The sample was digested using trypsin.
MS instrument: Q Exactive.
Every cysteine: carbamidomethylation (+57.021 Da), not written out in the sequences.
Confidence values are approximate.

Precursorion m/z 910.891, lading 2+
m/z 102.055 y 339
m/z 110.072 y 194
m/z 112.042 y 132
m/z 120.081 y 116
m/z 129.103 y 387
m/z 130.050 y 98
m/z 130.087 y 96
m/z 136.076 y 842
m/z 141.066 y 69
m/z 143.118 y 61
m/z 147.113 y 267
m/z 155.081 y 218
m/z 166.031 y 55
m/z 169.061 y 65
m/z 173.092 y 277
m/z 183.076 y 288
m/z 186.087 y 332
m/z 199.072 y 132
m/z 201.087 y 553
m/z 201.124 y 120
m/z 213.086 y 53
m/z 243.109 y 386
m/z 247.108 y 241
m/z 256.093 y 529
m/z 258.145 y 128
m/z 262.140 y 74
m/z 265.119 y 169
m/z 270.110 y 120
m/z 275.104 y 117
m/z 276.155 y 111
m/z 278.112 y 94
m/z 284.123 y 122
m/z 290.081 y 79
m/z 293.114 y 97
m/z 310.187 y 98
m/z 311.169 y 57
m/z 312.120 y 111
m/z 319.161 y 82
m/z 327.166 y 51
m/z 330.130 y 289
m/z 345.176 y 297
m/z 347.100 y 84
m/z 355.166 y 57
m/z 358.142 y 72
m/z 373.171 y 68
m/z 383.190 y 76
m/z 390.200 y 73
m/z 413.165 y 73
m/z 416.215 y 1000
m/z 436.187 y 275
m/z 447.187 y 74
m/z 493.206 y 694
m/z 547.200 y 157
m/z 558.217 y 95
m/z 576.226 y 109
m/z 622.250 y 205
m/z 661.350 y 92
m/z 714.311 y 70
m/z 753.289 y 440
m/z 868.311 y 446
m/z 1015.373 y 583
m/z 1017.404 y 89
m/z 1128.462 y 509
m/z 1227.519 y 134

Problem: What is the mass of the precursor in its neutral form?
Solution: Taking the proton mass 1.00728 off the m/z and then multiplying by 2 gives 1819.767 Da.

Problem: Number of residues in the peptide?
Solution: Length: 15 residues.

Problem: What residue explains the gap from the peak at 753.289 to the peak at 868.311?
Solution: Difference 115.022, in line with aspartate (D) (residue mass 115.027).

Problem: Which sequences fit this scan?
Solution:
1) EAEYTVLFDMEGCEK (confident)

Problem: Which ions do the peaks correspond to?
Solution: {"147.113": "y1", "276.155": "y2", "436.187": "y3", "493.206": "y4", "622.250": "y5", "753.289": "y6", "868.311": "y7", "1015.373": "y8", "1128.462": "y9", "1227.519": "y10", "201.087": "b2", "330.130": "b3", "129.103": "y1-H2O", "130.087": "y1-NH3", "258.145": "y2-H2O", "183.076": "b2-H2O", "312.120": "b3-H2O", "576.226": "b5-H2O", "102.055": "a1", "173.092": "a2", "201.124": "TV internal", "247.108": "YT-H2O internal", "265.119": "YT internal", "275.104": "EY-H2O internal", "290.081": "CE internal", "293.114": "EY internal", "347.100": "EGC internal", "120.081": "F immonium", "136.076": "Y immonium"}

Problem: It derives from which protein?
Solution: SirA family protein (TPE_1194, S6A8E5, Treponema pedis), residues 62 to 76.

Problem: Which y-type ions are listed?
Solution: y1, y2, y3, y4, y5, y6, y7, y8, y9 and y10.

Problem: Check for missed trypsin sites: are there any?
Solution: None were missed.

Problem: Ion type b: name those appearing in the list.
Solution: b2 and b3.